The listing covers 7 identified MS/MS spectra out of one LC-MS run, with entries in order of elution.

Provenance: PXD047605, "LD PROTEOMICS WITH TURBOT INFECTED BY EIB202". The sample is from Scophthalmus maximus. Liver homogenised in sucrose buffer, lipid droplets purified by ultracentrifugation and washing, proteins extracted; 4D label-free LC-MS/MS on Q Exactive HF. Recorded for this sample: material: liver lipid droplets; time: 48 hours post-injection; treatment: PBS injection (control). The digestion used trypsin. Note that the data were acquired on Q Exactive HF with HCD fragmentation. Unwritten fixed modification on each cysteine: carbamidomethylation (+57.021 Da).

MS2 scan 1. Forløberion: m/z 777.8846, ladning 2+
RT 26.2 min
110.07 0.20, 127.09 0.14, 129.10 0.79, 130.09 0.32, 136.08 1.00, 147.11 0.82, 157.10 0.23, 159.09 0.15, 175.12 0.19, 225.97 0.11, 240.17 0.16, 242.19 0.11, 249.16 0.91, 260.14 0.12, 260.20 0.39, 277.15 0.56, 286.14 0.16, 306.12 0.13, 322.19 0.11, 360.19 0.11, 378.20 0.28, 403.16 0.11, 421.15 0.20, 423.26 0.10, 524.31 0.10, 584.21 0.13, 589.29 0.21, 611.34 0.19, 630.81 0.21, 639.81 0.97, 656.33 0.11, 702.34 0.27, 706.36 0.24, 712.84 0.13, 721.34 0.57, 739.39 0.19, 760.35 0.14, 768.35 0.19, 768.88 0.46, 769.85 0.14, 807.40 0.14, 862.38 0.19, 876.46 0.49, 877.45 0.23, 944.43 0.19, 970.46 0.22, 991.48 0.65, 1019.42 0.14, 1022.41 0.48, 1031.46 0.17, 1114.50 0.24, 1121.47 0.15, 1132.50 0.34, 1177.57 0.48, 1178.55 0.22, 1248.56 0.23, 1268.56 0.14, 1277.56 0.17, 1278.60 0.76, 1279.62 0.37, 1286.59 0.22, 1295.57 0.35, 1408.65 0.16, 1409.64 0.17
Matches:
1. LYTWDHQSTYIK [almost certain, 99%]
Fragment ions:
110.07 0.20 immonium H, 127.09 0.14 ?, 129.10 0.79 y(1)-H2O, 130.09 0.32 y(1)-NH3, 136.08 1.00 immonium Y, 147.11 0.82 y(1), 157.10 0.23 ?, 159.09 0.15 immonium W, 175.12 0.19 ?, 225.97 0.11 ?, 240.17 0.16 ?, 242.19 0.11 y(2)-H2O, 249.16 0.91 a(2), 260.14 0.12 ?, 260.20 0.39 y(2), 277.15 0.56 b(2), 286.14 0.16 ?, 306.12 0.13 ?, 322.19 0.11 ?, 360.19 0.11 b(3)-H2O, 378.20 0.28 b(3), 403.16 0.11 int(TWD), 421.15 0.20 ?, 423.26 0.10 y(3), 524.31 0.10 y(4), 584.21 0.13 ?, 589.29 0.21 y(9)^2, 611.34 0.19 y(5), 630.81 0.21 y(10)-H2O^2, 639.81 0.97 y(10)^2, 656.33 0.11 ?, 702.34 0.27 ?, 706.36 0.24 ?, 712.84 0.13 ?, 721.34 0.57 y(11)^2, 739.39 0.19 y(6), 760.35 0.14 ?, 768.35 0.19 ?, 768.88 0.46 precursor-H2O^2, 769.85 0.14 ?, 807.40 0.14 ?, 862.38 0.19 ?, 876.46 0.49 y(7), 877.45 0.23 ?, 944.43 0.19 b(7), 970.46 0.22 ?, 991.48 0.65 y(8), 1019.42 0.14 ?, 1022.41 0.48 ?, 1031.46 0.17 b(8), 1114.50 0.24 b(9)-H2O, 1121.47 0.15 ?, 1132.50 0.34 b(9), 1177.57 0.48 y(9), 1178.55 0.22 ?, 1248.56 0.23 ?, 1268.56 0.14 ?, 1277.56 0.17 b(10)-H2O, 1278.60 0.76 y(10), 1279.62 0.37 ?, 1286.59 0.22 ?, 1295.57 0.35 b(10), 1408.65 0.16 b(11), 1409.64 0.17 b(11) M+1

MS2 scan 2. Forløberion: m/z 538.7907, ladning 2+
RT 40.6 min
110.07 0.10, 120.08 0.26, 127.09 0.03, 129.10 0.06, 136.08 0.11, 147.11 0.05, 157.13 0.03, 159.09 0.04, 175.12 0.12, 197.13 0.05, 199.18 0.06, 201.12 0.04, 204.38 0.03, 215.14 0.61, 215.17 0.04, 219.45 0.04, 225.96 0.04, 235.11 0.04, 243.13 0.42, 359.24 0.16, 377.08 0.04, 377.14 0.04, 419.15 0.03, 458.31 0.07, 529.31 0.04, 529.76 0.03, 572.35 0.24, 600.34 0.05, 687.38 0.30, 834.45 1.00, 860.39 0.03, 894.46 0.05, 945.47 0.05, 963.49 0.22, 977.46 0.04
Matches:
1. LEFDNVALR [almost certain, 99%]
Fragment ions:
110.07 0.10 ?, 120.08 0.26 immonium F, 127.09 0.03 ?, 129.10 0.06 ?, 136.08 0.11 ?, 147.11 0.05 ?, 157.13 0.03 ?, 159.09 0.04 ?, 175.12 0.12 y(1), 197.13 0.05 ?, 199.18 0.06 ?, 201.12 0.04 ?, 204.38 0.03 ?, 215.14 0.61 a(2), 215.17 0.04 ?, 219.45 0.04 ?, 225.96 0.04 ?, 235.11 0.04 ?, 243.13 0.42 b(2), 359.24 0.16 y(3), 377.08 0.04 ?, 377.14 0.04 ?, 419.15 0.03 ?, 458.31 0.07 y(4), 529.31 0.04 ?, 529.76 0.03 ?, 572.35 0.24 y(5), 600.34 0.05 ?, 687.38 0.30 y(6), 834.45 1.00 y(7), 860.39 0.03 ?, 894.46 0.05 ?, 945.47 0.05 y(8)-H2O, 963.49 0.22 y(8), 977.46 0.04 ?

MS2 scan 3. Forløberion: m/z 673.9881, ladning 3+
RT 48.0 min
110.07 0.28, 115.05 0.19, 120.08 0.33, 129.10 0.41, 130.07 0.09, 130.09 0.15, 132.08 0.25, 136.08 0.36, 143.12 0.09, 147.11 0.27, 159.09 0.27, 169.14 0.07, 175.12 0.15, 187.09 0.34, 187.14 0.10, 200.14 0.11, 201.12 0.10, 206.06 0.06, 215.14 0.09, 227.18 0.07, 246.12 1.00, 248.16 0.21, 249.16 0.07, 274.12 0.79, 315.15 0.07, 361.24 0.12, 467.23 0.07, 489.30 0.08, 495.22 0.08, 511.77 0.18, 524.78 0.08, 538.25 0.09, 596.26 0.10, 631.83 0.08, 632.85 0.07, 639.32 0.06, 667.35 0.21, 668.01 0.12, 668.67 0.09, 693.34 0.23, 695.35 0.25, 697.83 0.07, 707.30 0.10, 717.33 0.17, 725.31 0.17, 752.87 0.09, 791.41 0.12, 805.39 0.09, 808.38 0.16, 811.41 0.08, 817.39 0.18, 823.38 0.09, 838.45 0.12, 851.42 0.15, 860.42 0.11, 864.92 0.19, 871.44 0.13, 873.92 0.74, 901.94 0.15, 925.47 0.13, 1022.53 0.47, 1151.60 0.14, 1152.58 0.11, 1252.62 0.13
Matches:
1. SWLEDHTEPSYWQITK [almost certain, 99%]
Fragment ions:
110.07 0.28 immonium H, 115.05 0.19 ?, 120.08 0.33 ?, 129.10 0.41 y(1)-H2O, 130.07 0.09 ?, 130.09 0.15 y(1)-NH3, 132.08 0.25 ?, 136.08 0.36 immonium Y, 143.12 0.09 ?, 147.11 0.27 y(1), 159.09 0.27 immonium W, 169.14 0.07 ?, 175.12 0.15 ?, 187.09 0.34 ?, 187.14 0.10 int(IT-CO), 200.14 0.11 ?, 201.12 0.10 ?, 206.06 0.06 ?, 215.14 0.09 int(IT), 227.18 0.07 ?, 246.12 1.00 a(2), 248.16 0.21 y(2), 249.16 0.07 ?, 274.12 0.79 b(2), 315.15 0.07 ?, 361.24 0.12 y(3), 467.23 0.07 ?, 489.30 0.08 y(4), 495.22 0.08 int(LEDH), 511.77 0.18 y(8)^2, 524.78 0.08 ?, 538.25 0.09 ?, 596.26 0.10 ?, 631.83 0.08 ?, 632.85 0.07 ?, 639.32 0.06 ?, 667.35 0.21 ?, 668.01 0.12 ?, 668.67 0.09 ?, 693.34 0.23 ?, 695.35 0.25 y(11)^2, 697.83 0.07 ?, 707.30 0.10 ?, 717.33 0.17 ?, 725.31 0.17 ?, 752.87 0.09 y(12)^2, 791.41 0.12 ?, 805.39 0.09 ?, 808.38 0.16 y(13)-H2O^2, 811.41 0.08 ?, 817.39 0.18 y(13)^2, 823.38 0.09 ?, 838.45 0.12 y(6), 851.42 0.15 ?, 860.42 0.11 ?, 864.92 0.19 y(14)-H2O^2, 871.44 0.13 ?, 873.92 0.74 y(14)^2, 901.94 0.15 ?, 925.47 0.13 y(7), 1022.53 0.47 y(8), 1151.60 0.14 ?, 1152.58 0.11 ?, 1252.62 0.13 y(10)

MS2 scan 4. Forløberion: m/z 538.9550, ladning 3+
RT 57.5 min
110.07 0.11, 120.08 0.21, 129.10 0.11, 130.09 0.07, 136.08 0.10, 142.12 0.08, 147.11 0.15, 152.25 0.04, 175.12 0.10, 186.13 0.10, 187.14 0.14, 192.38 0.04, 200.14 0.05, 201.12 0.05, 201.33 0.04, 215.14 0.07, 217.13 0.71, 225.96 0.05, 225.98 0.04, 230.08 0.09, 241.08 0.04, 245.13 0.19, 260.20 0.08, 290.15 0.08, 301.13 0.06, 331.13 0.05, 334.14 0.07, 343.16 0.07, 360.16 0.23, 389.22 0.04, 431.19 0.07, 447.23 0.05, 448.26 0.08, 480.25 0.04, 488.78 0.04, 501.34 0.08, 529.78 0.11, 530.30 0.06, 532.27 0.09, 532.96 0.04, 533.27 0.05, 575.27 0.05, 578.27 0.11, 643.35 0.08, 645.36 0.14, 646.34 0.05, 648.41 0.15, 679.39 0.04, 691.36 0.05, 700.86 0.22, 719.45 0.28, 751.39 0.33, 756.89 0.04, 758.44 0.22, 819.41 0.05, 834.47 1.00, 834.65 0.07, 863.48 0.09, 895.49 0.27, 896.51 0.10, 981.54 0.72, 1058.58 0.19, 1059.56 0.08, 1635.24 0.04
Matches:
1. LTDNLYHLLLEDR [almost certain, 99%]
Fragment ions:
110.07 0.11 immonium H, 120.08 0.21 ?, 129.10 0.11 ?, 130.09 0.07 ?, 136.08 0.10 immonium Y, 142.12 0.08 ?, 147.11 0.15 ?, 152.25 0.04 ?, 175.12 0.10 y(1), 186.13 0.10 ?, 187.14 0.14 a(2), 192.38 0.04 ?, 200.14 0.05 ?, 201.12 0.05 ?, 201.33 0.04 ?, 215.14 0.07 b(2), 217.13 0.71 ?, 225.96 0.05 ?, 225.98 0.04 ?, 230.08 0.09 ?, 241.08 0.04 ?, 245.13 0.19 ?, 260.20 0.08 ?, 290.15 0.08 y(2), 301.13 0.06 ?, 331.13 0.05 int(TDN), 334.14 0.07 ?, 343.16 0.07 int(DNL), 360.16 0.23 ?, 389.22 0.04 ?, 431.19 0.07 ?, 447.23 0.05 ?, 448.26 0.08 y(7)^2, 480.25 0.04 ?, 488.78 0.04 ?, 501.34 0.08 ?, 529.78 0.11 y(8)^2, 530.30 0.06 ?, 532.27 0.09 y(4), 532.96 0.04 ?, 533.27 0.05 ?, 575.27 0.05 ?, 578.27 0.11 ?, 643.35 0.08 y(10)^2, 645.36 0.14 y(5), 646.34 0.05 ?, 648.41 0.15 ?, 679.39 0.04 ?, 691.36 0.05 ?, 700.86 0.22 y(11)^2, 719.45 0.28 ?, 751.39 0.33 y(12)^2, 756.89 0.04 ?, 758.44 0.22 y(6), 819.41 0.05 ?, 834.47 1.00 ?, 834.65 0.07 ?, 863.48 0.09 ?, 895.49 0.27 y(7), 896.51 0.10 ?, 981.54 0.72 ?, 1058.58 0.19 y(8), 1059.56 0.08 ?, 1635.24 0.04 ?

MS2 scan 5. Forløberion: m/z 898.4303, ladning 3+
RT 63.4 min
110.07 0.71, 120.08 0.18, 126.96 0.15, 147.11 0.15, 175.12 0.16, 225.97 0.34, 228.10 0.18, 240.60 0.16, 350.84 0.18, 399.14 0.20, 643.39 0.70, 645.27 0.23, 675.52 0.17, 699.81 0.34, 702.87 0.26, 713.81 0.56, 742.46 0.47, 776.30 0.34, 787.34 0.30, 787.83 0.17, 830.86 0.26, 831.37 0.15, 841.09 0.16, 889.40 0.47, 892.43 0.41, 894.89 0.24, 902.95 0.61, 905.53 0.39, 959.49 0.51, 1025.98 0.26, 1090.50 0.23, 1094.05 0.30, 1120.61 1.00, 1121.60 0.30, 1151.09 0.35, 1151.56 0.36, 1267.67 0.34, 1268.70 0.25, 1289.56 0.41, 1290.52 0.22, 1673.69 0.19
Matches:
1. SSAFDHMLPTSDHFSQYVGALGIGR [highly likely, 90%]
Fragment ions:
110.07 0.71 immonium H, 120.08 0.18 immonium F, 126.96 0.15 ?, 147.11 0.15 ?, 175.12 0.16 y(1), 225.97 0.34 ?, 228.10 0.18 b(3)-H2O, 240.60 0.16 ?, 350.84 0.18 ?, 399.14 0.20 ?, 643.39 0.70 y(7), 645.27 0.23 b(6), 675.52 0.17 ?, 699.81 0.34 ?, 702.87 0.26 y(13)^2, 713.81 0.56 b(13)^2, 742.46 0.47 y(8), 776.30 0.34 b(7), 787.34 0.30 b(14)^2, 787.83 0.17 ?, 830.86 0.26 b(15)^2, 831.37 0.15 ?, 841.09 0.16 ?, 889.40 0.47 b(8), 892.43 0.41 precursor-H2O^3, 894.89 0.24 b(16)^2, 902.95 0.61 y(17)^2, 905.53 0.39 y(9), 959.49 0.51 y(18)^2, 1025.98 0.26 ?, 1090.50 0.23 ?, 1094.05 0.30 ?, 1120.61 1.00 y(11), 1121.60 0.30 ?, 1151.09 0.35 ?, 1151.56 0.36 ?, 1267.67 0.34 y(12), 1268.70 0.25 ?, 1289.56 0.41 b(12), 1290.52 0.22 ?, 1673.69 0.19 ?

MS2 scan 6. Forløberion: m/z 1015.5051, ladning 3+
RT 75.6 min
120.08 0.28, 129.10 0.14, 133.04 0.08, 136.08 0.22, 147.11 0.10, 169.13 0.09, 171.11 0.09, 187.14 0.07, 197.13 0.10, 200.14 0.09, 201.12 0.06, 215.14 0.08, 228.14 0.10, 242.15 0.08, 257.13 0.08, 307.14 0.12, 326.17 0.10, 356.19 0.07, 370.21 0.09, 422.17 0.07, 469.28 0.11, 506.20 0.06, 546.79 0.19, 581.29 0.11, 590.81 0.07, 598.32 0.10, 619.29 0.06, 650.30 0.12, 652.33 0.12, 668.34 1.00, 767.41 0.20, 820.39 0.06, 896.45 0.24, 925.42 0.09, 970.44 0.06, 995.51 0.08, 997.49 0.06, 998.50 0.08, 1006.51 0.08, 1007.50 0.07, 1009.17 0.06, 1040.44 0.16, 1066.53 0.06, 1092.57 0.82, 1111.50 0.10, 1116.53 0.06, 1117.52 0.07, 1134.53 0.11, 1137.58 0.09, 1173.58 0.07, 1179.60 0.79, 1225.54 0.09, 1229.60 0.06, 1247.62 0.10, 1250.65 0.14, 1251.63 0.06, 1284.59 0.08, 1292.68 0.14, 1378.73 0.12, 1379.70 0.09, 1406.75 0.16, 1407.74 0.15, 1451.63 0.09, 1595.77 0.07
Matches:
1. VAANLEAGTCFINNYNISPVEVPFGGYK [highly likely, 90%]
Fragment ions:
120.08 0.28 immonium F, 129.10 0.14 y(1)-H2O, 133.04 0.08 immonium C(cam), 136.08 0.22 immonium Y, 147.11 0.10 y(1), 169.13 0.09 int(PV-CO), 171.11 0.09 b(2), 187.14 0.07 ?, 197.13 0.10 int(PV), 200.14 0.09 int(NL-CO), 201.12 0.06 int(IS), 215.14 0.08 ?, 228.14 0.10 int(NL), 242.15 0.08 b(3), 257.13 0.08 int(AAN), 307.14 0.12 ?, 326.17 0.10 int(PVE), 356.19 0.07 b(4), 370.21 0.09 int(AANL), 422.17 0.07 ?, 469.28 0.11 b(5), 506.20 0.06 int(NNYN), 546.79 0.19 y(10)^2, 581.29 0.11 b(6)-NH3, 590.81 0.07 ?, 598.32 0.10 b(6), 619.29 0.06 ?, 650.30 0.12 ?, 652.33 0.12 b(7)-NH3, 668.34 1.00 y(6), 767.41 0.20 y(7), 820.39 0.06 ?, 896.45 0.24 y(8), 925.42 0.09 ?, 970.44 0.06 b(10)-NH3, 995.51 0.08 y(9), 997.49 0.06 ?, 998.50 0.08 ?, 1006.51 0.08 ?, 1007.50 0.07 ?, 1009.17 0.06 ?, 1040.44 0.16 ?, 1066.53 0.06 ?, 1092.57 0.82 y(10), 1111.50 0.10 ?, 1116.53 0.06 b(11)-H2O, 1117.52 0.07 ?, 1134.53 0.11 b(11), 1137.58 0.09 ?, 1173.58 0.07 ?, 1179.60 0.79 y(11), 1225.54 0.09 ?, 1229.60 0.06 b(12)-H2O, 1247.62 0.10 b(12), 1250.65 0.14 ?, 1251.63 0.06 ?, 1284.59 0.08 ?, 1292.68 0.14 y(12), 1378.73 0.12 ?, 1379.70 0.09 ?, 1406.75 0.16 y(13), 1407.74 0.15 ?, 1451.63 0.09 ?, 1595.77 0.07 ?
Further peaks fit a co-eluting peptide: ITFYQLSHFLQCGPENADFQDLDCK (3+), giving b(2) 215.14, y(2) 307.14, y(3) 422.17, y(8) 1040.44, b(9) 1137.58, b(10) 1250.65, b(13) 1595.77

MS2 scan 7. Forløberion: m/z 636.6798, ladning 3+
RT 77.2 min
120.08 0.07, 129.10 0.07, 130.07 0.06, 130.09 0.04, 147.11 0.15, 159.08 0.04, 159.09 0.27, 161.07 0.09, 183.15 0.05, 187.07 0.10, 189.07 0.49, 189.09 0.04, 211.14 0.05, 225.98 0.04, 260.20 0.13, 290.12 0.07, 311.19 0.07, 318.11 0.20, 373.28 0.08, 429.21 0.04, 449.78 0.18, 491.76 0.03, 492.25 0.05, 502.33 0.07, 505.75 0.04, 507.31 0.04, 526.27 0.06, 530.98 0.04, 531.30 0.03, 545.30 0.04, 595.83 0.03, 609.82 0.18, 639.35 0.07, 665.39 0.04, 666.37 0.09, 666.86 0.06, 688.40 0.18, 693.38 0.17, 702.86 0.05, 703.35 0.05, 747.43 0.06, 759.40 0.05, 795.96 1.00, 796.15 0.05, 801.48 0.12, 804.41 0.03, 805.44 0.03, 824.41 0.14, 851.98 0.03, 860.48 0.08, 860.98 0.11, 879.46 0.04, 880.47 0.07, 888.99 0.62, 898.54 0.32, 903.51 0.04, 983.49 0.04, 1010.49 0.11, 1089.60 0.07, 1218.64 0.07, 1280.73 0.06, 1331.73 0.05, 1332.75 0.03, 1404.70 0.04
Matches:
1. MGEPGRPVWPLWELLK [almost certain, 99%]
Fragment ions:
120.08 0.07 ?, 129.10 0.07 y(1)-H2O, 130.07 0.06 ?, 130.09 0.04 y(1)-NH3, 147.11 0.15 y(1), 159.08 0.04 int(GE-CO), 159.09 0.27 immonium W, 161.07 0.09 a(2), 183.15 0.05 int(PL-CO), 187.07 0.10 int(GE), 189.07 0.49 b(2), 189.09 0.04 ?, 211.14 0.05 int(PL), 225.98 0.04 ?, 260.20 0.13 y(2), 290.12 0.07 a(3), 311.19 0.07 ?, 318.11 0.20 b(3), 373.28 0.08 y(3), 429.21 0.04 int(LWE), 449.78 0.18 y(7)^2, 491.76 0.03 ?, 492.25 0.05 ?, 502.33 0.07 y(4), 505.75 0.04 b(9)^2, 507.31 0.04 int(PGRPV), 526.27 0.06 int(PLWE), 530.98 0.04 ?, 531.30 0.03 ?, 545.30 0.04 ?, 595.83 0.03 ?, 609.82 0.18 ?, 639.35 0.07 ?, 665.39 0.04 ?, 666.37 0.09 ?, 666.86 0.06 ?, 688.40 0.18 y(5), 693.38 0.17 int(PGRPVW), 702.86 0.05 ?, 703.35 0.05 ?, 747.43 0.06 y(12)^2, 759.40 0.05 ?, 795.96 1.00 y(13)^2, 796.15 0.05 ?, 801.48 0.12 y(6), 804.41 0.03 ?, 805.44 0.03 ?, 824.41 0.14 b(8), 851.98 0.03 ?, 860.48 0.08 y(14)^2, 860.98 0.11 y(14)^2 M+1, 879.46 0.04 ?, 880.47 0.07 y(15)-NH3^2, 888.99 0.62 y(15)^2, 898.54 0.32 y(7), 903.51 0.04 ?, 983.49 0.04 ?, 1010.49 0.11 b(9), 1089.60 0.07 ?, 1218.64 0.07 ?, 1280.73 0.06 y(10), 1331.73 0.05 ?, 1332.75 0.03 ?, 1404.70 0.04 ?